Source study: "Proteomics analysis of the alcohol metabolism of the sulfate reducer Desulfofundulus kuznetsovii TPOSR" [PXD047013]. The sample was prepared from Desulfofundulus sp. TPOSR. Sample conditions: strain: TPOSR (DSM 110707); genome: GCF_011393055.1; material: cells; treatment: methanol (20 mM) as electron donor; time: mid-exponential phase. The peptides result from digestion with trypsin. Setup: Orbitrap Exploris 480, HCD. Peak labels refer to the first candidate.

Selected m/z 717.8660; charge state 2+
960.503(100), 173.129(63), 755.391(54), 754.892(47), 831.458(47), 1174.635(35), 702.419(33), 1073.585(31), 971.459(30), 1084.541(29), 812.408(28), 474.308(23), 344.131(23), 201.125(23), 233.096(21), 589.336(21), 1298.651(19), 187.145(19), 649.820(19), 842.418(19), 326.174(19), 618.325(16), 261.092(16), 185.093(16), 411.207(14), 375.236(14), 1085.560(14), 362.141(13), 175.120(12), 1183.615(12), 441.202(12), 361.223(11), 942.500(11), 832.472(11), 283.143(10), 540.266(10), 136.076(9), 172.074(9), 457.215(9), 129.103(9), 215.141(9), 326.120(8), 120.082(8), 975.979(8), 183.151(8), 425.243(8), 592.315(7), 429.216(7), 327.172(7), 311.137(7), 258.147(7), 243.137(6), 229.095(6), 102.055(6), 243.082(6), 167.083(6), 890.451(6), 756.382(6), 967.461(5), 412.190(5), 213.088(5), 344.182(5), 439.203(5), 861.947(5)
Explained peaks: y1 175.12; y3 361.22; y4 474.31; y5 589.34; y6 702.42; y7 831.46; y8 960.50; y9 1073.59; y10 1174.64; b2 261.09; b3 362.14; y8-H2O 942.50; b2-H2O 243.08; b3-H2O 344.13; b4-H2O 457.22; a1 102.06; a2 233.10; int. TIE-H2O 326.17; int. TIE 344.18
Call: EMTIEELDLSVR
Probability correct: 0.99
Modified residues: none
Molecular formula: C60H103N15O23S
Calculated mass: 1433.7072 Da
Error: +7.1 ppm
Share of listed intensity explained: 41%
Cleavages seen: 9 of 11
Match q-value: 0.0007
From protein: DNA-directed RNA polymerase subunit alpha (rpoA, A0A1M6GAI9)
Position in protein: 250-261
Precursor neutral mass: 1433.717 Da
Peptide ends: one end was not made by the enzyme
Stretches of unproven order: E1-M2, S10-V11